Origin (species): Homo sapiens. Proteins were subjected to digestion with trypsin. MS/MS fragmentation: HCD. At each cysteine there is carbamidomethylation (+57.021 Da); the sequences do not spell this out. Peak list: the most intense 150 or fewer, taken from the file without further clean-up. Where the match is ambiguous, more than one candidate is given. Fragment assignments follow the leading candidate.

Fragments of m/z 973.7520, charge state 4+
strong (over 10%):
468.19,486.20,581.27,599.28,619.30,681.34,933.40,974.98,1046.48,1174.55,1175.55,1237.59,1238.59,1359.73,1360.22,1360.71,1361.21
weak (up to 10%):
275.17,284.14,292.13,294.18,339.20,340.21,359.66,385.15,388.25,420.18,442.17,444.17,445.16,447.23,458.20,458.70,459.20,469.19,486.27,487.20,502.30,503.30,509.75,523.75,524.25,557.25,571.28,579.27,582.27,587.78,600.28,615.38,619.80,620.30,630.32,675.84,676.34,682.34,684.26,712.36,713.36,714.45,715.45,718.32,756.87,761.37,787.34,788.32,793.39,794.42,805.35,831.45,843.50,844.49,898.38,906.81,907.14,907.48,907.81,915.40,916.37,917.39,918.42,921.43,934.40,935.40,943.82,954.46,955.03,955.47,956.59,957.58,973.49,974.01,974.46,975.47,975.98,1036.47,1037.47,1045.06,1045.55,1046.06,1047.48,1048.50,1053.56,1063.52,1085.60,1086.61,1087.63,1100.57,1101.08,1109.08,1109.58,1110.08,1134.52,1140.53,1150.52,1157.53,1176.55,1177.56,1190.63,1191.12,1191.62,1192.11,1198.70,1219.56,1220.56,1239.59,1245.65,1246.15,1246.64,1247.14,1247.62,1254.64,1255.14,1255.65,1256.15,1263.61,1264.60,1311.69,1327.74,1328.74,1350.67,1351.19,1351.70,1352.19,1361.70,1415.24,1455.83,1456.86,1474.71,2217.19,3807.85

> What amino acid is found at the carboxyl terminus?
K, lysine.

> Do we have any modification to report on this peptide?
No modifications to list.

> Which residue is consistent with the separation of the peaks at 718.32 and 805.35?
A residue mass of 87.03, that of serine (S), matches the observed gap of 87.03.

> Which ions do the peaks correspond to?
[(275.17, "y_2 +QK"), (388.25, "y_3 +L"), (502.30, "y_4 +N"), (615.38, "y_5 +I"), (714.45, "y_6 +V"), (843.50, "y_7 +E"), (956.59, "y_8 +L"), (1085.60, "y_9 +E"), (1198.70, "y_10 +L"), (1327.74, "y_11 +E"), (1455.83, "y_12 +K"), (1045.06, "y_17++"), (2217.19, "y_18 +Q"), (1109.08, "y_18++"), (1190.63, "y_19++ +Y"), (1254.64, "y_20++ +Q"), (1359.73, "y_22++ +PI"), (906.81, "y_22+++"), (718.32, "b_6"), (359.66, "b_6++"), (805.35, "b_7 +S"), (933.40, "b_8 +Q"), (1046.48, "b_9 +L"), (523.75, "b_9++"), (1174.55, "b_10 +Q"), (587.78, "b_10++"), (756.87, "b_13++ +PIQ"), (955.03, "y_16-NH3++"), (1100.57, "y_18-NH3++"), (1245.65, "y_20-H2O++"), (1351.19, "y_22-NH3++"), (1415.24, "y_23-NH3++"), (787.34, "b_7-H2O"), (788.32, "b_7-NH3"), (915.40, "b_8-H2O"), (916.37, "b_8-NH3"), (458.20, "b_8-H2O++"), (1157.53, "b_10-NH3"), (579.27, "b_10-NH3++"), (975.47, "b_16-NH3++"), (339.20, "internal-LQP"), (420.18, "internal-QYQ"), (445.16, "internal-QNDS"), (630.32, "internal-PIQYQ"), (340.21, "internal-LQP iso1"), (458.70, "b_8-H2O++ iso1"), (503.30, "y_4 iso1"), (524.25, "b_9++ iso1"), (715.45, "y_6 iso1"), (907.14, "y_22+++ iso1"), (907.48, "y_22+++ iso2"), (907.81, "y_22+++ iso3"), (934.40, "b_8 iso1"), (975.98, "b_16-NH3++ iso1"), (1047.48, "b_9 iso1"), (1086.61, "y_9 iso1"), (1101.08, "y_18-NH3++ iso1"), (1109.58, "y_18++ iso1"), (1110.08, "y_18++ iso2"), (1175.55, "b_10 iso1"), (1176.55, "b_10 iso2"), (1177.56, "b_10 iso3"), (1246.15, "y_20-H2O++ iso1"), (1255.14, "y_20++ iso1"), (1255.65, "y_20++ iso2"), (1256.15, "y_20++ iso3"), (1351.70, "y_22-NH3++ iso1")]

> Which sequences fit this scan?
KMTQNDSQLQPIQYQYQDNIKELELEVINLQK
How sure: very strong, 99%